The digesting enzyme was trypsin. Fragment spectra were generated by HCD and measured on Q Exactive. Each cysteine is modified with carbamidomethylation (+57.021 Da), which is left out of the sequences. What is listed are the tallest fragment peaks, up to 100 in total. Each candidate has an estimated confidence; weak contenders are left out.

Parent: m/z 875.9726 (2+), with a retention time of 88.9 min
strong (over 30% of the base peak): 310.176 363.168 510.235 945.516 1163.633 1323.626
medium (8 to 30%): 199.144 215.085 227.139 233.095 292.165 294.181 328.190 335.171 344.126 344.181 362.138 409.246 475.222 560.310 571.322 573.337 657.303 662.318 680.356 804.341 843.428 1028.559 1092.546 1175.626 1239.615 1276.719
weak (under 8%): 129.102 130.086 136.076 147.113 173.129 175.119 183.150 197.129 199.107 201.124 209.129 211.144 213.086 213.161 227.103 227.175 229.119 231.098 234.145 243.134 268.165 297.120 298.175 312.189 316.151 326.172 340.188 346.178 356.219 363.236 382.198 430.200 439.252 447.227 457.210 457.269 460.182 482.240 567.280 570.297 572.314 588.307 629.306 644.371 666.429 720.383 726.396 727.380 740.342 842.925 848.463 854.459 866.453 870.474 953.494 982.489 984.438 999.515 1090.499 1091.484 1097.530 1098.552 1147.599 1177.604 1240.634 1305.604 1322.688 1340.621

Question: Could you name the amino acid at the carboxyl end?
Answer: Lysine, symbol K.

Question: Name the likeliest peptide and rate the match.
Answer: MTELLPLSSVLEQYK
Reliability: 0.99

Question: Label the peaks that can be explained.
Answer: y1-H2O at 129.102, y1-NH3 at 130.086, imm Y at 136.076, y1 at 147.113, b2-H2O at 215.085, b2 at 233.095, y2-H2O at 292.165, int PLS at 298.175, y2 at 310.176, int TEL-H2O at 326.172, b3-H2O at 344.126, int TEL at 344.181, int ELL at 356.219, b3 at 362.138, a4 at 447.227, b4-H2O at 457.210, int TELL at 457.269, b4 at 475.222, a5 at 560.310, y4 at 567.280, b5-H2O at 570.297, b5 at 588.307, y5 at 680.356, y8 at 953.494, y10 at 1163.633, y11 at 1276.719

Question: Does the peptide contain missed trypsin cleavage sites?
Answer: No, none.

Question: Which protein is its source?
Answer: Noelin-2 (OLFM2, O95897, Homo sapiens), residues 126 to 140 (other genes whose proteins hold it: 1).

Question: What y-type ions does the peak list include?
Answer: y1, y2, y4, y5, y8, y10 and y11.